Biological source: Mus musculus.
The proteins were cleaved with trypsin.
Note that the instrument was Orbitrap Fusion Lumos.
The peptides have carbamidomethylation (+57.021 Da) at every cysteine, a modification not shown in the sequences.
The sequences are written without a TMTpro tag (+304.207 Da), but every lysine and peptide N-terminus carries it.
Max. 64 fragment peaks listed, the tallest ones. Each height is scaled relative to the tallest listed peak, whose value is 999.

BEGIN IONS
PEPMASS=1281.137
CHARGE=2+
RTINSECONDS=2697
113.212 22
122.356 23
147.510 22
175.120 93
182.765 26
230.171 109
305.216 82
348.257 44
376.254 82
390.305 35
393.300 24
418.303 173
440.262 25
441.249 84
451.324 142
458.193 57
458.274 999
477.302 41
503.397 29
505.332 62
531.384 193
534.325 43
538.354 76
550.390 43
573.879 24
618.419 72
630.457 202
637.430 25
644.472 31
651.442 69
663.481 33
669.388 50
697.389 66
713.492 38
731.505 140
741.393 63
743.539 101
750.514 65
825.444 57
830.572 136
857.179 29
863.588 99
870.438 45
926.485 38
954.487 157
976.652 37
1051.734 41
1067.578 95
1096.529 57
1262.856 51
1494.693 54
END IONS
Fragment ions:
mz,ion
175.120,y1 +R
458.274,y4 +PSV
741.393,y7 +APD
870.438,y8 +E
1096.529,y10 +PE
1494.693,y13 +PDW
376.254,b1 +A
477.302,b2 +T
534.325,b3 +G
697.389,b4 +Y
825.444,b5 +Q
954.487,b6 +E
1067.578,b7 +L
440.262,y4-H2O
441.249,y4-NH3
348.257,a1
669.388,a4
305.216,whole tag
Peptide: ATGYQELPDWPEEAPDPSVR, probability 0.99
Modifications: only the fixed ones
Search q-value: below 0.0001
From protein: AP-3 complex subunit beta-2 (Ap3b2, Q9JME5)
Location: 635-654
Neutral mass: 2560.259 Da
Residues the ladder does not order: P8-W10, P11-E12, A14-D16, P17-V19